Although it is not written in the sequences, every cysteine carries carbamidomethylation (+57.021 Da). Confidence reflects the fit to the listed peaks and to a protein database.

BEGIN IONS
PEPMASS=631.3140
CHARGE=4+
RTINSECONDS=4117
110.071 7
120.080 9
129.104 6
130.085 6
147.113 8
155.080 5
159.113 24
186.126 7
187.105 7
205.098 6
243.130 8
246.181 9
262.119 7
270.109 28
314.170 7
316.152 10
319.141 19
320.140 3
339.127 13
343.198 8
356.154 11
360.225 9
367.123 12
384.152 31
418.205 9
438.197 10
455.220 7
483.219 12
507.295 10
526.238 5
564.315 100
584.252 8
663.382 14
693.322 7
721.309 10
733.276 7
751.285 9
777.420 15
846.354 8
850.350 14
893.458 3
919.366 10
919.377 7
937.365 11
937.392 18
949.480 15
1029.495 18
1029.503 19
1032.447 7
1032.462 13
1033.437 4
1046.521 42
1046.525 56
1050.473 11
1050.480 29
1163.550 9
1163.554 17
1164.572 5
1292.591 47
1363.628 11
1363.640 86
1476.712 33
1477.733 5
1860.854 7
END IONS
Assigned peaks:
110.07: imm. H
120.08: imm. F
129.10: y1-18
130.09: y1-17
147.11: y1
155.08: int(PG)
159.11: a2
187.11: b2
205.10: int(GF)
246.18: y2
262.12: int(FN)
270.11: int(PGD)
314.17: int(LEA)
316.15: b3
319.14: int(GFN)
343.20: y3-17
360.23: y3
384.15: int(PGDN)
455.22: b12(3+)
483.22: int(PGDNV)
507.30: y4
564.32: y5
584.25: b5
663.38: y6
721.31: b6
777.42: y7
850.35: b7
919.38: b8-18
937.39: b8
949.48: y9
1029.50: y10-17
1032.46: b9-18
1046.53: y10
1050.47: b9
1163.55: b10
1292.59: b11
1363.63: b12
1476.71: b13
Candidate: SVEMHHESLLEALPGDNVGFNVK
Match confidence: 0.99
Error: -0.1 ppm; Backbone bonds with an ion: 19 of 22; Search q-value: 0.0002; Order not fixed by the main ion series: S1-V2, M4-H5, G15-D16

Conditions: Conditions of this sample: organism: Hordeum vulgare; material: seed embryo; extract: phosphopeptide enrichment (HAMMOC). Digestion: trypsin. Data acquired on TripleTOF 5600.